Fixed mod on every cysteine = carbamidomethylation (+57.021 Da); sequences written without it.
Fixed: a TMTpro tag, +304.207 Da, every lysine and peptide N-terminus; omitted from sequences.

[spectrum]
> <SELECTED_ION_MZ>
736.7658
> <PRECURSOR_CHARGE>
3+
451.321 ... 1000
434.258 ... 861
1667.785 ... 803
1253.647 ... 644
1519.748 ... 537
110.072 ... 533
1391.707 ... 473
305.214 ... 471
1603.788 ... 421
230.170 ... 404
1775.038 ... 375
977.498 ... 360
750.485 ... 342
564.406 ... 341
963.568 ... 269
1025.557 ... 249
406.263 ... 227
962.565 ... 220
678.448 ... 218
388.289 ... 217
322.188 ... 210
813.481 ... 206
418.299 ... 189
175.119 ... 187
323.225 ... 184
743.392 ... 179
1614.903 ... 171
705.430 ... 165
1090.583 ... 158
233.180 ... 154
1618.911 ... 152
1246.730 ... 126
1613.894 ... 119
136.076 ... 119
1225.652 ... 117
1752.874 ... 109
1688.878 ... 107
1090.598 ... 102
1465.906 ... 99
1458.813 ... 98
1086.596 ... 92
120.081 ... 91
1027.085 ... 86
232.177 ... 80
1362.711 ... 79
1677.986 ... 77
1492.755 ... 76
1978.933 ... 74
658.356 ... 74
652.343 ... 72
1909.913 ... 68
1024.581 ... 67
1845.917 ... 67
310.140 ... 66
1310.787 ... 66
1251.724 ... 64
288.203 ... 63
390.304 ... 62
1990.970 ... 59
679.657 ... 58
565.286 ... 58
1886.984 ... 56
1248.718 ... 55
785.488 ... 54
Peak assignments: 451.321 = y1 +K | 564.406 = y2 +L | 750.485 = y3 +W | 962.565 = y5 +PD | 1465.906 = y7 +AK | 1677.986 = y9 +PN(+0.98) | 1775.038 = y10 +P | 434.258 = b1 +E | 743.392 = b4 +PPN(+0.98) | 1246.730 = b6 +AK | 1458.813 = b8 +PD | 406.263 = a1 | 310.140 = int PPN(+0.98) | 813.481 = int PPN(+0.98)AK | 305.214 = whole tag
Possible peptides:
* EPPN(+0.98)AKPDWLK (very strong, 98%)
Modifications: deamidation on N4 | Elemental formula: C84[13C]21H165N17[15N]6O27 | Monoisotopic mass: 2207.2772 Da | Error: -0.7 ppm | Matched intensity: 35% | Order taken from the database: P3-N4, A5-K6, P7-D8

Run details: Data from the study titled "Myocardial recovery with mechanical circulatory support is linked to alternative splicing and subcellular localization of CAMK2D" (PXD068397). The biological source of the sample is Homo sapiens. The peptides come from proteins digested with trypsin. Note that the instrument was Q Exactive HF-X. The peak lists were processed by MaxQuant, which moves fragments of known charge to their 1+ m/z.